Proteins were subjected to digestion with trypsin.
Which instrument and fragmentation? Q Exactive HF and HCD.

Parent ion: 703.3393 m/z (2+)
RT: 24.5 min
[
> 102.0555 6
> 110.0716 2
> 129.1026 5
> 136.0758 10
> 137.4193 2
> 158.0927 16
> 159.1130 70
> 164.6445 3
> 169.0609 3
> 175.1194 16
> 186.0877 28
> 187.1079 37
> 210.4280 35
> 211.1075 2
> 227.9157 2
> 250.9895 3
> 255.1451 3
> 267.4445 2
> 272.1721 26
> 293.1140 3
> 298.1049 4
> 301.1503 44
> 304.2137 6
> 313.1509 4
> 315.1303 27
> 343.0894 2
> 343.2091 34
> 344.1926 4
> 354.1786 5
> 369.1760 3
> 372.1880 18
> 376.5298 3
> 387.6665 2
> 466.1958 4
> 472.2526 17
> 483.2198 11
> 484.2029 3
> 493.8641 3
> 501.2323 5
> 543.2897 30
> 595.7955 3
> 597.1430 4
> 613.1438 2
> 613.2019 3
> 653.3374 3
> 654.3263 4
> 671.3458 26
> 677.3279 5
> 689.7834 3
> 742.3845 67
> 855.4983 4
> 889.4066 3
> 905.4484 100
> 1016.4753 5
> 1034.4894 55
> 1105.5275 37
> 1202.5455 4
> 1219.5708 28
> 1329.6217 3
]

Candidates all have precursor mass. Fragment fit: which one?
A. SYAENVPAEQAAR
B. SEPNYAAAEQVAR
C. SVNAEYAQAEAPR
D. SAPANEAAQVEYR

C, which is SVNAEYAQAEAPR. Matching the b and y ions to the spectrum gives 2 for A, 1 for B, 15 for C and 1 for D.

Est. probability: 99%
Marked peaks:
175.1194,y1
272.1721,y2
343.2091,y3
472.2526,y4
543.2897,y5
671.3458,y6
742.3845,y7
905.4484,y8
1034.4894,y9
1105.5275,y10
1219.5708,y11
187.1079,b2
301.1503,b3
372.1880,b4
501.2323,b5
158.0927,y1-NH3
255.1451,y2-NH3
653.3374,y6-H2O
654.3263,y6-NH3
1016.4753,y9-H2O
1202.5455,y11-NH3
354.1786,b4-H2O
483.2198,b5-H2O
484.2029,b5-NH3
159.1130,a2
344.1926,a4
186.0877,internal-NA
293.1140,internal-EY
315.1303,internal-NAE
369.1760,internal-AEAP
102.0555,imm E
136.0758,imm Y